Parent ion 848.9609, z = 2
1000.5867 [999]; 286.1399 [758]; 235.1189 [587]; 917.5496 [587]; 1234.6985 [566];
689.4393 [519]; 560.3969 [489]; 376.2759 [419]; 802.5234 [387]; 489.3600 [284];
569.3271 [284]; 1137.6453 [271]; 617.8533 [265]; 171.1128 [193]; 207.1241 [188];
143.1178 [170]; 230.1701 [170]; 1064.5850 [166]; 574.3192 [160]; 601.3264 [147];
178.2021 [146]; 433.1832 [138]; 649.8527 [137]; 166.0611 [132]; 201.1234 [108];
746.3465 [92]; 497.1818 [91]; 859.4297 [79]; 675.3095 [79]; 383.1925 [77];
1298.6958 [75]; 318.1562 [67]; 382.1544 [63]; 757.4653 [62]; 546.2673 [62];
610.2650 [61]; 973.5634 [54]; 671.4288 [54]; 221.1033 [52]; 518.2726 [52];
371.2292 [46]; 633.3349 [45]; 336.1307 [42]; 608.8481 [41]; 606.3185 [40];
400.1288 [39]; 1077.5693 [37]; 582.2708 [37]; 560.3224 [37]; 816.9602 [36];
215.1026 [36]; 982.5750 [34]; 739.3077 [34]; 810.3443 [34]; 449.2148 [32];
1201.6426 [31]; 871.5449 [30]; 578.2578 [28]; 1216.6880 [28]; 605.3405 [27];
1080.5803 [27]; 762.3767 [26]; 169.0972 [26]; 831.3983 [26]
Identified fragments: y1+ (376.2759), y2+ (489.3600), y3+ (560.3969), y4+ (689.4393), y5+ (802.5234), y6+ (917.5496), y7+ (1064.5850), y8+ (1201.6426), y8++ (601.3264), y9+ (1298.6958), y9++ (649.8527), b2+ (171.1128), b3+ (286.1399), b6+ (633.3349), y4-H2O+ (671.4288), y7-CH4SO+ (1000.5867), y8-CH4SO+ (1137.6453), y8-CH4SO++ (569.3271), y9-CH4SO+ (1234.6985), y9-CH4SO++ (617.8533), b8-CH4SO+ (831.3983), a2+ (143.1178), a6+ (605.3405), parent-CH4SO++ (816.9602), int PH-CO (207.1241), int VD (215.1026), int PH (235.1189), int PHM[Oxidation] (382.1544), int HM[Oxidation]D (400.1288), int PHM[Oxidation]D (497.1818), int PHM[Oxidation]DI (610.2650), int PHM[Oxidation]DIE (739.3077), whole tag (230.1701)
Putative peptide: AVDIPHM[Oxidation]DIEALK[TMT6plex] (very high)
Mods: oxidation on M7 and a TMT 6/10/11-plex tag on K13
Formula: C72[13C]4H126N17[15N]O23S
Error: +0.2 ppm
Matched intensity: 81%
Backbone bonds with an ion: 11 of 12
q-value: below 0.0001
Source protein: Large ribosomal subunit protein uL1 (Rpl10a, P53026)
Location: 79-91
Species: Mus musculus
Order taken from the database: A1-V2

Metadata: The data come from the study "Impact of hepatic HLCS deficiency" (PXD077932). The sample was prepared from Mus musculus. Sample conditions: run type: fraction series; material: liver; genotype: Hlcs floxed; time: 24 h fasted; tmt mix: eGFP-injected control and iCre-injected Hlcs liver knockout; fraction: 20. The proteins were cleaved with trypsin. Acquisition details: instrument Orbitrap Fusion Lumos, fragmentation HCD.